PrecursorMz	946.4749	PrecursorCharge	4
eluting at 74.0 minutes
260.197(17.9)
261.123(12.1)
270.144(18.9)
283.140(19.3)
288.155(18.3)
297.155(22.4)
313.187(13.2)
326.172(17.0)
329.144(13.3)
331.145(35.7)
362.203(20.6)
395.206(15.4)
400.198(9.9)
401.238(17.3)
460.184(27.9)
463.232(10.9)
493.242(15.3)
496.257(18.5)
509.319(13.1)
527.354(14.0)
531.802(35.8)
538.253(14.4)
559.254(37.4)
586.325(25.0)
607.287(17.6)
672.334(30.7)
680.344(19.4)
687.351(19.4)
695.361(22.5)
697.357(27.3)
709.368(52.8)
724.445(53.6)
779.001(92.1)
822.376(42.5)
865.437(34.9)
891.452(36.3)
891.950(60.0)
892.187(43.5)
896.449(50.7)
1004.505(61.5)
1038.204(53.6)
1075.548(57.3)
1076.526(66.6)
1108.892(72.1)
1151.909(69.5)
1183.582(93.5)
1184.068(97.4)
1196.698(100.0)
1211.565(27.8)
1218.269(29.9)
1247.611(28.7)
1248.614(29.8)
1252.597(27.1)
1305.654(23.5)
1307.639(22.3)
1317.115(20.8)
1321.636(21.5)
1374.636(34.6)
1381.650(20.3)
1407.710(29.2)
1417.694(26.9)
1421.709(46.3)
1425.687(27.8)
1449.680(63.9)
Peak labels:
* 362.203 = y(3) +NTK
* 493.242 = y(4) +M
* 607.287 = y(5) +N
* 822.376 = y(7) +SQ
* 1211.565 = y(10) +LEF
* 1425.687 = y(12) +TI
* 1183.582 = y(20)^2
* 1075.548 = y(27)^3
* 331.145 = b(3) +MAQ
* 460.184 = b(4) +E
* 559.254 = b(5) +V
* 672.334 = b(6) +L
* 709.368 = b(12)^2
* 1407.710 = b(24)^2
* 1307.639 = y(11)-NH3
* 329.144 = int(AQE)
* 395.206 = int(KEH)
Assignment: MAQEVLTHLKEHPDAWTRVDTILEFSQNMNTK (0.90)
PTMs: none | Formula: C165H260N46O52S2 | Mass error: +3.9 ppm | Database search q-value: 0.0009

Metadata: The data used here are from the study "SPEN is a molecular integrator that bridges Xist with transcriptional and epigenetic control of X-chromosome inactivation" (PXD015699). Taxonomy: Mus musculus. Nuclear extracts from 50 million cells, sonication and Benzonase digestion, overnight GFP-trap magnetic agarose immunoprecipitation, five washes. Sample conditions: material: nuclear extract; extract: GFP-trap immunoprecipitate. Protein digestion was performed with trypsin. Fragmentation by HCD; spectra measured on Q Exactive HF-X.